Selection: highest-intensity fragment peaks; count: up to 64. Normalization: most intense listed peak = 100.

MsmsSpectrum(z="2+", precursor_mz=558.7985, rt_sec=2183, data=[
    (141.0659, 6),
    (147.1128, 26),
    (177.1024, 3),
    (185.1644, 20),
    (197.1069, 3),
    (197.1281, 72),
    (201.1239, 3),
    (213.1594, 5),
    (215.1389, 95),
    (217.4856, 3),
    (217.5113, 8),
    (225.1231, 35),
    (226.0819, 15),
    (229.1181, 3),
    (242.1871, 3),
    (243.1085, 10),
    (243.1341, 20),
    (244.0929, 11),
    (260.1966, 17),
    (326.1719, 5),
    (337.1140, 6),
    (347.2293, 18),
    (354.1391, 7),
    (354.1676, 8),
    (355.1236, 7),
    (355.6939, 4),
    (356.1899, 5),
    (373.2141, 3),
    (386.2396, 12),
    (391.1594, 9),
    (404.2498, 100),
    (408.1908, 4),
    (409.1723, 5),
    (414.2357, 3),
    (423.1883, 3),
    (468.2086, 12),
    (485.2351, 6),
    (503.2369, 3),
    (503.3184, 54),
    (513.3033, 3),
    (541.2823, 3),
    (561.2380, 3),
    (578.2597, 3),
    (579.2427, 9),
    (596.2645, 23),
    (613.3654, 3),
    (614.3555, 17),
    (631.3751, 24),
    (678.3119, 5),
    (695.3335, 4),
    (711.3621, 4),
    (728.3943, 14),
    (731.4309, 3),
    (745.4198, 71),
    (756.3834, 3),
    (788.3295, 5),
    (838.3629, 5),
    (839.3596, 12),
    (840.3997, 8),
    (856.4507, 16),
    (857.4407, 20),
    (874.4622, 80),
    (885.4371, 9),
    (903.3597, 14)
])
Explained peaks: y4 at 404.2498 | a2 at 215.1389 | y8 at 874.4622 | y7 at 745.4198 | y5 at 503.3184 | b2-H2O at 225.1231 | y1 at 147.1128 | y6 at 631.3751 | b5-H2O at 596.2645 | y8-NH3 at 857.4407 | b2 at 243.1341 | y3 at 347.2293 | y2 at 260.1966 | y6-NH3 at 614.3555 | y8-H2O at 856.4507 | internal-EN-H2O at 226.0819 | y7-NH3 at 728.3943 | y4-H2O at 386.2396 | b4-H2O at 468.2086 | internal-EN at 244.0929 | internal-NQ at 243.1085 | b3-H2O at 354.1676 | internal-LENQ at 485.2351 | b6-H2O at 695.3335 | y7++ at 373.2141 | internal-SL at 201.1239 | y2-H2O at 242.1871 | y6-H2O at 613.3654
ID: ELENQVGSLK
Est. probability: 99%
Modifications: none | Monoisotopic mass: 1115.5823 Da | Error: +0.2 ppm | Share of listed intensity explained: 73% | Backbone bonds with an ion: 8 of 9 | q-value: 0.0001 | Neutral mass: 1115.582 Da | Order not fixed by the main ion series: E1-L2

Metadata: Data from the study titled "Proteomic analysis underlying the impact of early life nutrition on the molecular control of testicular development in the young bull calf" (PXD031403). The biological material was derived from Bos taurus. Proteins were proteolysed with trypsin. Acquisition details: instrument Q Exactive, fragmentation HCD.